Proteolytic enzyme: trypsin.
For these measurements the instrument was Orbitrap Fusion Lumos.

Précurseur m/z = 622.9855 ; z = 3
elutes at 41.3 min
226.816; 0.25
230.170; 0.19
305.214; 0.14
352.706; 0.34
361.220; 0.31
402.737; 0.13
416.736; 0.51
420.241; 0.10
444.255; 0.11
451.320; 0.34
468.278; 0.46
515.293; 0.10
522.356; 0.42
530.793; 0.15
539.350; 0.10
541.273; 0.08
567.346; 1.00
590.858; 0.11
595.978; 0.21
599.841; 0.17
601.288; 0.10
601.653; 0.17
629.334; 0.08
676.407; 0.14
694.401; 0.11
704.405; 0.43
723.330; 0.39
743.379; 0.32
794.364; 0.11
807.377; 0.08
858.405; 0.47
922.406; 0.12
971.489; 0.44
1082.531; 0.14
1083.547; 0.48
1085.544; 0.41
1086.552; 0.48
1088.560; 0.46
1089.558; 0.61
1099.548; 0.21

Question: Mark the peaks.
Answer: 807.377 y7+; 922.406 y8+ +D; 468.278 b1+ +(+304.21)-Y; 567.346 b2+ +V; 704.405 b3+ +H; 352.706 b3++; 416.736 b4++ +Q; 530.793 b6++ +LD; 444.255 y4-CH4SO+; 515.293 y5-CH4SO+; 629.334 y6-CH4SO+; 743.379 y7-CH4SO+; 858.405 y8-CH4SO+; 971.489 y9-CH4SO+; 1099.548 y10-CH4SO+; 539.350 a2+; 676.407 a3+; 601.653 precursor-CH4SO+++; 305.214 tag ion

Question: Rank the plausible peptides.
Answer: (+304.21)-YVHQLDNNASVM(+15.99)R (prob. 0.99)

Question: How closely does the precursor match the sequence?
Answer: The theoretical m/z is 622.9866, which gives an error of -1.7 ppm.

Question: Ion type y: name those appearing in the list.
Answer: y7 and y8.

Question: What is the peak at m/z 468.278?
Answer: The peak at m/z 468.278 is the ion b1+, which here means the first residue (Y), charge 1+.

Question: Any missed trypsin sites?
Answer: It has none.